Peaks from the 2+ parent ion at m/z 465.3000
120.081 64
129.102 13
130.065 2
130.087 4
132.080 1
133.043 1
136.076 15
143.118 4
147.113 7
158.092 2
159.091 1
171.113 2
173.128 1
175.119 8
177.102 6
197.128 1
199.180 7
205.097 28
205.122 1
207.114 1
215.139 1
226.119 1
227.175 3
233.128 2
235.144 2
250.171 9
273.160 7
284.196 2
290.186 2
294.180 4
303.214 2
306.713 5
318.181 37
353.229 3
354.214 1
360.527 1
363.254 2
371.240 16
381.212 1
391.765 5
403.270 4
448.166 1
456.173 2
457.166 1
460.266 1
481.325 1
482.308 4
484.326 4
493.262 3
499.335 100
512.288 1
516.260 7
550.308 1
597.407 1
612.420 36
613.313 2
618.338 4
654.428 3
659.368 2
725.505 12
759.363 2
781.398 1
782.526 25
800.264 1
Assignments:
y1 +R 175.119
y2 +K 303.214
y5 +PLV 612.420
y5++ 306.713
y6 +L 725.505
y6++ 363.254
y7 +G 782.526
y7++ 391.765
b2 +FG 205.097
b3 +L 318.181
y1-NH3 158.092
a2 177.102
a3 290.186
int. GL-CO 143.118
int. GL 171.113
F immonium 120.081
Suggested sequence: FGLPLVKR
Est. probability: 70%

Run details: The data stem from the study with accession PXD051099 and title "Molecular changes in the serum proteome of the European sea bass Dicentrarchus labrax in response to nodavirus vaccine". organism=Dicentrarchus labrax. Sample conditions: material: blood serum. The protease here was trypsin. The spectra were recorded on Orbitrap Exploris 480.